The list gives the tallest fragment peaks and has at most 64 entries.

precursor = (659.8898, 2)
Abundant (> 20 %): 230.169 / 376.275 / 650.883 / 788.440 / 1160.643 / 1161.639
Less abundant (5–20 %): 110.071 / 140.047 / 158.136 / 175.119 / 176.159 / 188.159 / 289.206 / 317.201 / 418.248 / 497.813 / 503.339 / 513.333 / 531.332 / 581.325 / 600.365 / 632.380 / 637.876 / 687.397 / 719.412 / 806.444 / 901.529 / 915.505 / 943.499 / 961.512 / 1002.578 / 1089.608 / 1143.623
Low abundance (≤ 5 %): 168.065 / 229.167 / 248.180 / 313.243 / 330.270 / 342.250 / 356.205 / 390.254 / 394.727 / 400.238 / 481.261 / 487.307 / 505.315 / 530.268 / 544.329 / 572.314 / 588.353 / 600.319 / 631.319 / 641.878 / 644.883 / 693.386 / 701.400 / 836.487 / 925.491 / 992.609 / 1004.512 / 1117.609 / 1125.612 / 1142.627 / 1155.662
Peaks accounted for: 376.275 (y1) | 513.333 (y2) | 600.365 (y3) | 687.397 (y4) | 788.440 (y5) | 394.727 (y5++) | 901.529 (y6) | 1002.578 (y7) | 317.201 (b1) | 418.248 (b2) | 531.332 (b3) | 632.380 (b4) | 719.412 (b5) | 806.444 (b6) | 943.499 (b7) | 400.238 (b2-H2O) | 701.400 (b5-H2O) | 925.491 (b7-H2O) | 289.206 (a1) | 390.254 (a2) | 503.339 (a3) | 915.505 (a7) | 650.883 (precursor-H2O++) | 110.071 (immonium H) | 230.169 (whole tag)
Best candidate: (+229.16)-STLTSSHK(+229.16) (99%)
PTMs: a TMT 6/10/11-plex tag on the N-terminus and a TMT 6/10/11-plex tag on K8; Molecular formula: C51[13C]8H101N13[15N]2O18; Monoisotopic mass: 1317.7658 Da; Mass error: -0.6 ppm; Intensity explained: 50%; Cleavages seen: 7 of 7; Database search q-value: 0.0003; Taxon: Nematostella vectensis; Order not fixed by the main ion series: none

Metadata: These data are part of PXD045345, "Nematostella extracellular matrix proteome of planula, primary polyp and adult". Taxonomy: Nematostella vectensis. Peptides were produced with trypsin as the protease. The measurements were made on Q Exactive.